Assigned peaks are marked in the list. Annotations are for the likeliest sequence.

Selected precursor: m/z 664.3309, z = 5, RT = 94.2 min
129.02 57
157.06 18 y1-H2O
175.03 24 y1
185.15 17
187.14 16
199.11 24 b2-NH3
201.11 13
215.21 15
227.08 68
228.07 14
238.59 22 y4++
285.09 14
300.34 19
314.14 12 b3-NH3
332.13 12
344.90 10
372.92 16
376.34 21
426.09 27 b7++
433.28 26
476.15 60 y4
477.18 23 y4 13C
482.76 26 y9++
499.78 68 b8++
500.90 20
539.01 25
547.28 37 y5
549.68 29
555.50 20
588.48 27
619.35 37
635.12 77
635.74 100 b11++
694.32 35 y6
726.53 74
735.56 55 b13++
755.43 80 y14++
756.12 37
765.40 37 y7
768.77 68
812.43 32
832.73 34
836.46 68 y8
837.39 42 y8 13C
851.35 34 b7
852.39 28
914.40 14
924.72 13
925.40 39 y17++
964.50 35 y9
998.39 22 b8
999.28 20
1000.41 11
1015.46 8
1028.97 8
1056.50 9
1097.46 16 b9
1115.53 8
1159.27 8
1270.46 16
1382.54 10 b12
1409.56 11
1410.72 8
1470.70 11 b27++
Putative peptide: SQDHFHVFVGDLSPEITTDDIKAAFAPFGR (very strong)
Modified residues: none
Calculated monoisotopic mass: 3316.6153 Da
Error: +0.9 ppm
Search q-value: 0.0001
From protein: Cytotoxic granule associated RNA binding protein TIA1 (tia1.L, Q68EU5)
Measured neutral mass: 3316.618 Da

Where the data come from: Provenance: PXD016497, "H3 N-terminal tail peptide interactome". The sample derives from Xenopus laevis. Experimental condition: material: egg extract; extract: biotinylated H3.3 N-terminal tail peptide pull-down, streptavidin beads. Cleaved with trypsin. For these measurements the instrument was Orbitrap Fusion and fragmentation was done by HCD. Fragments were measured at unit resolution, so match them within 0.5 m/z.